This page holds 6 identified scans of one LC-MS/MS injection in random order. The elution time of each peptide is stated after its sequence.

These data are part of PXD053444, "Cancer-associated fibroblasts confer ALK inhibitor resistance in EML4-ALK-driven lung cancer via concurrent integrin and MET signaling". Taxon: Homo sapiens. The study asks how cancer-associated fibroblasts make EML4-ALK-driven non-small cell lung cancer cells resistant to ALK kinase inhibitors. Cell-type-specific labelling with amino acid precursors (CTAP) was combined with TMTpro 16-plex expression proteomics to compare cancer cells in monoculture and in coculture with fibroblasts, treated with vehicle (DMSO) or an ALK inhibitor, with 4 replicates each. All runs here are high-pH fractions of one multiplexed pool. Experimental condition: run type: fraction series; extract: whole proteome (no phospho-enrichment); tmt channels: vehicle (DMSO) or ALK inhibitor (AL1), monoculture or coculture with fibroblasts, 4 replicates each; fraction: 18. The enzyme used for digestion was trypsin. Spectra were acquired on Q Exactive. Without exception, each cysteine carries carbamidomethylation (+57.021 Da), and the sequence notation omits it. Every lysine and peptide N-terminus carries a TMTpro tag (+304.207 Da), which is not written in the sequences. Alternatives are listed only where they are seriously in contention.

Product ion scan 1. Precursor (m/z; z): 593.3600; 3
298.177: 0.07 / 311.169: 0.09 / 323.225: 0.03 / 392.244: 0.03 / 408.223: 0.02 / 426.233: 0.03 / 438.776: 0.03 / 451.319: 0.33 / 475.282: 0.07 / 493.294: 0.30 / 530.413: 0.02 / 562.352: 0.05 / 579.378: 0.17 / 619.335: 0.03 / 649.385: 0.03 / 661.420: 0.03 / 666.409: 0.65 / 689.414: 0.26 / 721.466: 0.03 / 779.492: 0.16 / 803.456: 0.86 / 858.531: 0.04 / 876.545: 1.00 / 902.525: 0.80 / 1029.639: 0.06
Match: STPVNVPISQK
Confidence: 99%
Ions assigned: 451.319 = y1 | 579.378 = y2 | 666.409 = y3 | 779.492 = y4 | 876.545 = y5 | 438.776 = y5++ | 392.244 = b1 | 493.294 = b2 | 689.414 = b4 | 803.456 = b5 | 902.525 = b6 | 649.385 = y3-NH3 | 858.531 = y5-H2O | 475.282 = b2-H2O | 562.352 = a3 | 661.420 = a4 | 298.177 = internal TPV | 311.169 = internal PVN | 426.233 = internal PISQ
Recorded at 47.8 min

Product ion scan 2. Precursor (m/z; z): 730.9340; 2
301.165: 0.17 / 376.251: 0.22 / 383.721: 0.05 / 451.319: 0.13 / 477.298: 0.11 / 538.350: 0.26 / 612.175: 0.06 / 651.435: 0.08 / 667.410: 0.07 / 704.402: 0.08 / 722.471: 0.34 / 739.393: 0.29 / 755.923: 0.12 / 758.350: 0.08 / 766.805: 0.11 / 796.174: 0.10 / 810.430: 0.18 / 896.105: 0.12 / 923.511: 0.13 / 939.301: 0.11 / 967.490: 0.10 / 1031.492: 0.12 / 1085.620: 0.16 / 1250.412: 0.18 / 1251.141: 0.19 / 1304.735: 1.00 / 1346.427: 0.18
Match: ATFDAISK
Confidence: 99%
Ions assigned: 451.319 = y1 | 538.350 = y2 | 651.435 = y3 | 722.471 = y4 | 1085.620 = y7 | 376.251 = b1 | 477.298 = b2 | 739.393 = b4 | 810.430 = b5 | 923.511 = b6
Recorded at 51.0 min

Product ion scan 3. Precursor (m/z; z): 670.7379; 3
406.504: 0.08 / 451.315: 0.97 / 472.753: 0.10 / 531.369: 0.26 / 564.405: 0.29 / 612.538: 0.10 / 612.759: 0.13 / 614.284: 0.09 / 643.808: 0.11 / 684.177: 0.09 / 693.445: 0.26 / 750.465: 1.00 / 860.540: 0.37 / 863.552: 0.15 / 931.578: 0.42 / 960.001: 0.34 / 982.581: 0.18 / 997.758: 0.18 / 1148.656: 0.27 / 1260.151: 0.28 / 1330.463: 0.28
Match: LIDTIASEIGELK
Confidence: 99%
Ions assigned: 451.315 = y1 | 564.405 = y2 | 693.445 = y3 | 750.465 = y4 | 863.552 = y5 | 860.540 = b5 | 931.578 = b6
Recorded at 88.4 min

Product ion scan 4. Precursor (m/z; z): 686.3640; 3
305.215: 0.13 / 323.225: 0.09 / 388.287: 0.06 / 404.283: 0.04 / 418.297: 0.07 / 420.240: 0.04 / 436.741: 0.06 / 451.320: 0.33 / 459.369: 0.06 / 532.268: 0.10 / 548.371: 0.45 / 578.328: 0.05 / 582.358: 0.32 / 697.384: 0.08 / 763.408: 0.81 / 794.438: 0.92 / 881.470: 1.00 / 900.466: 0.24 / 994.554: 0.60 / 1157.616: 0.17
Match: ICANHYISPDMK
Confidence: 99%
Ions assigned: 451.320 = y1 | 582.358 = y2 | 697.384 = y3 | 794.438 = y4 | 881.470 = y5 | 994.554 = y6 | 1157.616 = y7 | 418.297 = b1 | 578.328 = b2 | 763.408 = b4 | 900.466 = b5 | 532.268 = b6++ | 305.215 = intact tag
Recorded at 47.7 min

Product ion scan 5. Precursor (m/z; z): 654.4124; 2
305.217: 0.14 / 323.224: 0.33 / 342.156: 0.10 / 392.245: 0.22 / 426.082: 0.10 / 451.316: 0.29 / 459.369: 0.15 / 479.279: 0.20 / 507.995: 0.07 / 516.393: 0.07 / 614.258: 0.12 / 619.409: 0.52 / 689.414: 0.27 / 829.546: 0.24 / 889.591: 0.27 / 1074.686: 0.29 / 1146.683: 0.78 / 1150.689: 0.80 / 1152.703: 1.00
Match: SSPLPAK
Confidence: 90%
Ions assigned: 451.316 = y1 | 619.409 = y3 | 829.546 = y5 | 392.245 = b1 | 479.279 = b2 | 689.414 = b4
Recorded at 40.9 min

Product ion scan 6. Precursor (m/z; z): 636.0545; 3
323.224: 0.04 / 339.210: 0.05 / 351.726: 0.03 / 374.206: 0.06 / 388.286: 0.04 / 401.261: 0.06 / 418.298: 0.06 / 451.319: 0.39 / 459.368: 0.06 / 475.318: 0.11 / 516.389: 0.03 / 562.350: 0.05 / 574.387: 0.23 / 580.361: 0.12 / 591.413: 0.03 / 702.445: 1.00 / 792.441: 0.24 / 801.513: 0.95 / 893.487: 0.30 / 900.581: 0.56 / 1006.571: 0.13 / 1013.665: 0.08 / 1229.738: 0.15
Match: LGVQVVITDPEK
Confidence: 99%
Ions assigned: 451.319 = y1 | 580.361 = y2 | 339.210 = y3++ | 792.441 = y4 | 893.487 = y5 | 1006.571 = y6 | 418.298 = b1 | 475.318 = b2 | 574.387 = b3 | 702.445 = b4 | 801.513 = b5 | 900.581 = b6 | 1013.665 = b7 | 1229.738 = b9 | 562.350 = y2-H2O
Recorded at 61.8 min